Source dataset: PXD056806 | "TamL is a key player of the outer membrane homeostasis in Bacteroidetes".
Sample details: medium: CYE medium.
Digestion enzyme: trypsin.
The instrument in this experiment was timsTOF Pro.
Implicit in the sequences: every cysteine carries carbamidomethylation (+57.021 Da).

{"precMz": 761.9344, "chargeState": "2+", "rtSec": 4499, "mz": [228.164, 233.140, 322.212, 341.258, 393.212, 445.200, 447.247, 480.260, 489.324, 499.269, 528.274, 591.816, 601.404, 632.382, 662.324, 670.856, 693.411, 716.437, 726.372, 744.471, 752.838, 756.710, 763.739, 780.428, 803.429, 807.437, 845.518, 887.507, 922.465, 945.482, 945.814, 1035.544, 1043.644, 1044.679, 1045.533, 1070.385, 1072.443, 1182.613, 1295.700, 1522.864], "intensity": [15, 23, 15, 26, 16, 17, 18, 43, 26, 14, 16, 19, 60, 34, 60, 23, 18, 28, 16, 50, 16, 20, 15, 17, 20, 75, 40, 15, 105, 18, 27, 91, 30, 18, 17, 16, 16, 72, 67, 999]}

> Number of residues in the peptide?
The peptide has 13 residues.

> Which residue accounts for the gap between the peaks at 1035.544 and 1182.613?
Here the gap is 147.069, a match for phenylalanine (F) with its residue mass of 147.068.

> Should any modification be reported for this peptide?
Modifications to report: none.

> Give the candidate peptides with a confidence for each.
1. KVIFIDDVLFTGR (confidence 99%)

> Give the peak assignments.
* 480.260 = y4
* 807.437 = y7
* 922.465 = y8
* 1035.544 = y9
* 1182.613 = y10
* 591.816 = y10²⁺
* 1295.700 = y11
* 341.258 = b3
* 601.404 = b5
* 716.437 = b6
* 1522.864 = parent

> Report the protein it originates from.
Pyrimidine operon attenuation protein / uracil phosphoribosyltransferase (SAMN05444388_10216, A0A1M5IAZ9), residues 148 to 160 (other genes whose proteins hold it: 1).

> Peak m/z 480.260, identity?
At m/z 480.260 the ion is y4, which denotes the last 4 residues (FTGR), charge 1+.